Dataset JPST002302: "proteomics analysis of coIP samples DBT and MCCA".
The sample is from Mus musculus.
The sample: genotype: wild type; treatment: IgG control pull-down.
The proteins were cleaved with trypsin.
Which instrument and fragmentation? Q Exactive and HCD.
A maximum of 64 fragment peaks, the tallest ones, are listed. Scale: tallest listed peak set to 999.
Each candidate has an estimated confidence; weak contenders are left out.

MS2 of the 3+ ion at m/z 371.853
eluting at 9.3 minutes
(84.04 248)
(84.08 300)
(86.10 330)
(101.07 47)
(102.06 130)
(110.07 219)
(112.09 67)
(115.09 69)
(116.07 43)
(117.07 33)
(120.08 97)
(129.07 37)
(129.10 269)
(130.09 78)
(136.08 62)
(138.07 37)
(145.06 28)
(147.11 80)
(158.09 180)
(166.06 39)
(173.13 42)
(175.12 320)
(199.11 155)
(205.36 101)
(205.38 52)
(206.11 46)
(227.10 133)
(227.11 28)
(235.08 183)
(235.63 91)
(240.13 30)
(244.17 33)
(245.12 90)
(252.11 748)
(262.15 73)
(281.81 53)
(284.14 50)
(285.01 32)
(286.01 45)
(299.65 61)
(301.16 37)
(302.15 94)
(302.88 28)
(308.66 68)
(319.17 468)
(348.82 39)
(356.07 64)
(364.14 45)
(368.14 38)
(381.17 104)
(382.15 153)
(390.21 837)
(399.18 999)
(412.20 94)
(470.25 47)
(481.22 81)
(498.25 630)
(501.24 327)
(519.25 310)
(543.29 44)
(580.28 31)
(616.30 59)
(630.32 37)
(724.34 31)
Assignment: NHFVPEAGSR
Confidence in the match: very strong, 99%
Modifications: none | Molecular formula: C48H72N16O15 | Theoretical neutral mass: 1112.5363 Da | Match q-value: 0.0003 | Source protein: Collagen alpha-3(VI) chain (Col6a3, E9PWQ3) | Protein's organism: Mus musculus | Observed mass: 1112.537 Da | Stretches of unproven order: N1-H2
Marked peaks: 84.04: immonium E-H2O | 101.07: internal AG-CO | 102.06: immonium E | 110.07: immonium H | 112.09: immonium R-NH3 | 117.07: internal GS-CO | 120.08: immonium F | 129.07: internal AG | 145.06: internal GS | 158.09: y1-NH3 | 175.12: y1 | 199.11: internal PE-CO | 227.10: internal PE | 235.08: b2-NH3 | 245.12: y2-NH3 | 252.11: b2 | 262.15: y2 | 299.65: y6-H2O++ | 301.16: y3-H2O | 302.15: y3-NH3 | 308.66: y6++ | 319.17: y3 | 381.17: b3-H2O | 382.15: b3-NH3 | 390.21: y4 | 399.18: b3 | 470.25: a4 | 481.22: b4-NH3 | 498.25: b4 | 501.24: y5-H2O | 519.25: y5 | 616.30: y6 | 724.34: b6